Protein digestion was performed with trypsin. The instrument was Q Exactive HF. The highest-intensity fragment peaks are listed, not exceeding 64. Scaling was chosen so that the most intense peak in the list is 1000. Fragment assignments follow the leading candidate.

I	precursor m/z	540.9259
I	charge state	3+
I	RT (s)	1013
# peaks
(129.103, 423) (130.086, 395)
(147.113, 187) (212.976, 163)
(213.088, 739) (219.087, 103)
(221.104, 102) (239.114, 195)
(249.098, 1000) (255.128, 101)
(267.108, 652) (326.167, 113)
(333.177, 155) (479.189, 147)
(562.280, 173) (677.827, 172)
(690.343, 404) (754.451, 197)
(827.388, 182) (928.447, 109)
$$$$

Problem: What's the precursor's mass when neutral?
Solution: By the relation M = (m/z − 1.00728) × 3, M is 1619.756 Da.

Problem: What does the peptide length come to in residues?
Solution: The peptide is 14 residues long.

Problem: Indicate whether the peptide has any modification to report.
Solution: Yes, the peptide carries acetylation on the N-terminus.

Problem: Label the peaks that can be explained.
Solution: 129.103 = y1-H2O, 130.086 = y1-NH3, 147.113 = y1, 213.088 = internal PD, 239.114 = a2, 249.098 = b2-H2O, 267.108 = b2, 333.177 = y3, 479.189 = b4, 562.280 = y5, 677.827 = y12++, 690.343 = y6, 827.388 = y7, 928.447 = y8

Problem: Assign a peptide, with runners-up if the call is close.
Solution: (ac)-SHPDITTHQTQGEK
Certainty: 99%